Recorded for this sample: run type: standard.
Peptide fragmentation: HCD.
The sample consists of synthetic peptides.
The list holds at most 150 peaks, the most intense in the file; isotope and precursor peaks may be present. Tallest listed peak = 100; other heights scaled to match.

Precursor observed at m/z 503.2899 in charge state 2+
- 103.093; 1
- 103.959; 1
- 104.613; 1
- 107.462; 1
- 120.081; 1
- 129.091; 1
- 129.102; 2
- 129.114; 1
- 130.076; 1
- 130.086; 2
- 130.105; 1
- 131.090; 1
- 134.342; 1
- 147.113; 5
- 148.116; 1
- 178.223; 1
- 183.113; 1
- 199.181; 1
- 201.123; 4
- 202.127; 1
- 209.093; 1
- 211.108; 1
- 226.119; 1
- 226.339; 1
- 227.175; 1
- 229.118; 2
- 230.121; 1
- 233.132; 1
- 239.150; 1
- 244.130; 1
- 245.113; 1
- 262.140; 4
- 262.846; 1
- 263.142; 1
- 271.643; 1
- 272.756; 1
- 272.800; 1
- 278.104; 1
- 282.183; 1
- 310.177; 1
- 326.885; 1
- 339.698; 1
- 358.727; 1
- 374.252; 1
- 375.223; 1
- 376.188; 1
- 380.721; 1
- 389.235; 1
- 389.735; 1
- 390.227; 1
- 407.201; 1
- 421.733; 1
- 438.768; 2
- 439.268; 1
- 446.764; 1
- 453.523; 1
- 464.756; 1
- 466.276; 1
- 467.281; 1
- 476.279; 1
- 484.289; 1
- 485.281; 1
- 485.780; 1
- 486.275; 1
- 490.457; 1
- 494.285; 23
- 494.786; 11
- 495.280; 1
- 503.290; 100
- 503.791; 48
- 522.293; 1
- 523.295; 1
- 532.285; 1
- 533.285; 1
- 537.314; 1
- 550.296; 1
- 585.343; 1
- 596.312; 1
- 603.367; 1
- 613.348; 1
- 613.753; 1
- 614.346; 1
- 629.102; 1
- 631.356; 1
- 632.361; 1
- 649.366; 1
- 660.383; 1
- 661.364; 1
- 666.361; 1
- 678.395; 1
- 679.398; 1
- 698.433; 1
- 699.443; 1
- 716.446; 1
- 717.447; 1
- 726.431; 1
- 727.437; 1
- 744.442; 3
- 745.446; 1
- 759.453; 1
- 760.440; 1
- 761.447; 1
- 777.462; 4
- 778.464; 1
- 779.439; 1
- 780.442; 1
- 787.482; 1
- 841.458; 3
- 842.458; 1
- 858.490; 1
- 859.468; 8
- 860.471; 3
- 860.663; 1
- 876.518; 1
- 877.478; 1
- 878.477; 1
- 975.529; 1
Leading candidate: EVVRFLDK [99%]
Modified residues: none
Molecular formula: C46H76N12O13
Matched intensity: 96%
Bond coverage: 7 of 7
Ion assignments: 120.081 (F immonium) | 129.102 (y1-H2O) | 129.114 (R immonium) | 130.086 (y1-NH3) | 131.090 (y1-NH3 13C) | 147.113 (y1) | 148.116 (y1 13C) | 201.123 (a2) | 202.127 (a2 13C) | 211.108 (b2-H2O) | 229.118 (b2) | 230.121 (b2 13C) | 244.130 (y2-H2O) | 245.113 (y2-NH3) | 262.140 (y2) | 263.142 (y2 13C) | 310.177 (b3-H2O) | 339.698 (y5++) | 375.223 (y3) | 376.188 (internal-FLD) | 380.721 (y6-NH3++) | 389.235 (y6++) | 389.735 (y6++ 13C) | 438.768 (y7++) | 439.268 (y7++ 13C) | 466.276 (b4-H2O) | 467.281 (b4-H2O 13C) | 484.289 (b4) | 494.285 (precursor-H2O++) | 494.786 (precursor-H2O++ 13C) | 503.290 (precursor++) | 503.791 (precursor++ 13C) | 522.293 (y4) | 523.295 (y4 13C) | 532.285 (internal-RFLD) | 533.285 (internal-RFLD 13C) | 613.348 (b5-H2O) | 614.346 (b5-H2O 13C) | 631.356 (b5) | 660.383 (y5-H2O) | 661.364 (y5-NH3) | 678.395 (y5) | 679.398 (y5 13C) | 716.446 (a6) | 717.447 (a6 13C) | 726.431 (b6-H2O) | 727.437 (b6-H2O 13C) | 744.442 (b6) | 745.446 (b6 13C) | 759.453 (y6-H2O) | 760.440 (y6-NH3) | 761.447 (y6-NH3 13C) | 777.462 (y6) | 778.464 (y6 13C) | 841.458 (b7-H2O) | 842.458 (b7-H2O 13C) | 859.468 (b7) | 860.471 (b7 13C)
Further peaks fit a co-eluting peptide: LLLEYKAR (2+), giving 227.175 (b2) | 374.252 (y3) | 537.314 (y4) | 632.361 (b5) | 666.361 (y5) | 779.439 (y6)